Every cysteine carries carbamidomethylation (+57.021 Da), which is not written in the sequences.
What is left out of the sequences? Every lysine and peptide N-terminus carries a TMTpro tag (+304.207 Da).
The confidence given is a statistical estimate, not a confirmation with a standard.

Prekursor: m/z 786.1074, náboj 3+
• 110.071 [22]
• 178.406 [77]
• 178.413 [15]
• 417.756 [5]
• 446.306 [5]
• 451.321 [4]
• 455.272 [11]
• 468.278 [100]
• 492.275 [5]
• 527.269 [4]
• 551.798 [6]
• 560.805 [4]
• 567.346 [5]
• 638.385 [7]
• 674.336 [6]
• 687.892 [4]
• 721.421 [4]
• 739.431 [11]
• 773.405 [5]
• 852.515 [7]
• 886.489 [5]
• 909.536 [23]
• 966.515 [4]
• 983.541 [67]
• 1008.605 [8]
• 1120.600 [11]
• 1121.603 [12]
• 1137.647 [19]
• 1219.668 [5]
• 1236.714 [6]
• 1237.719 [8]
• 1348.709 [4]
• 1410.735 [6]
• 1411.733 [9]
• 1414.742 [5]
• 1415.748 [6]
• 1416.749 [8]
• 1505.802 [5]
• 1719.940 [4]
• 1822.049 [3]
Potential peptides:
* YVATLGVEVHPLVFHTNR | secure
Modifications: only the fixed ones
Precursor mass error: -0.9 ppm
Explained intensity: 68%
Backbone bonds with an ion: 14 of 17
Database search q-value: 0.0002
Organism: Homo sapiens
Interpreted peaks:
527.269  y4
674.336  y5 +F
773.405  y6 +V
886.489  y7 +L
983.541  y8 +P
492.275  y8^2
1120.600  y9 +H
560.805  y9^2
1219.668  y10 +V
1348.709  y11 +E
468.278  b1 +Y
567.346  b2 +V
638.385  b3 +A
739.431  b4 +T
852.515  b5 +L
909.536  b6 +G
1008.605  b7 +V
1137.647  b8 +E
1236.714  b9 +V
966.515  y8-NH3
551.798  y9-H2O^2
721.421  b4-H2O
110.071  immonium H
1121.603  y9 isotope
1237.719  b9 isotope

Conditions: Organism: Homo sapiens. Recorded for this sample: strain: HCT116; material: cell lysate; extract: soluble fraction after 48-58 °C heat gradient; multiplexed treatments: water control, O-acetyl-ADP-ribose, ADP-ribose, nicotinamide, NAD, AMP (1 mM each). Cleavage enzyme: trypsin. MS instrument: Orbitrap Fusion Lumos | fragmentation: HCD.